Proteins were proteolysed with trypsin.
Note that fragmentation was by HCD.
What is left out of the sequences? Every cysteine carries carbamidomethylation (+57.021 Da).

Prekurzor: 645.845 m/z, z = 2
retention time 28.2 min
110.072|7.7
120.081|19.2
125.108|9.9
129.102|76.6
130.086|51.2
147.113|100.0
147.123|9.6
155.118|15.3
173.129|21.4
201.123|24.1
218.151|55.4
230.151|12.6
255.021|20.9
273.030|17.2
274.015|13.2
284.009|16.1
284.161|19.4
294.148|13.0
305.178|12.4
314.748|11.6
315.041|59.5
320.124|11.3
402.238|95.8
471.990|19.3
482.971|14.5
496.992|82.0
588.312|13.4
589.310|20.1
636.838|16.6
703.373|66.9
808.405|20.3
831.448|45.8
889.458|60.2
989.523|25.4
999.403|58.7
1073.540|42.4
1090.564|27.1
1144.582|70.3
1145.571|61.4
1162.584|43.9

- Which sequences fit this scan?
  LSTGTSRWPSAK (near certain, 99%)

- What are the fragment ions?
  y1 147.11
y2 218.15
y3 305.18
y4 402.24
y5 588.31
y7 831.45
y9 989.52
y10 1090.56
y11(2+) 589.31
b2 201.12
b7 703.37
b8 889.46
b10 1073.54
b11 1144.58
y1-H2O 129.10
y1-NH3 130.09
b3-H2O 284.16
a2 173.13
p-H2O(2+) 636.84

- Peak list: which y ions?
  y1, y2, y3, y4, y5, y7, y9, y10 and y11.

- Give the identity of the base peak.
  You are looking at y1 at m/z 147.113, which corresponds to the last residue (K), charge 1+.

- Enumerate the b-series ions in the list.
  b2, b7, b8, b10 and b11.

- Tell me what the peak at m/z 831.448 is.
  Ion: y7. m/z: 831.448. Corresponds to the last 7 residues (SRWPSAK), charge 1+.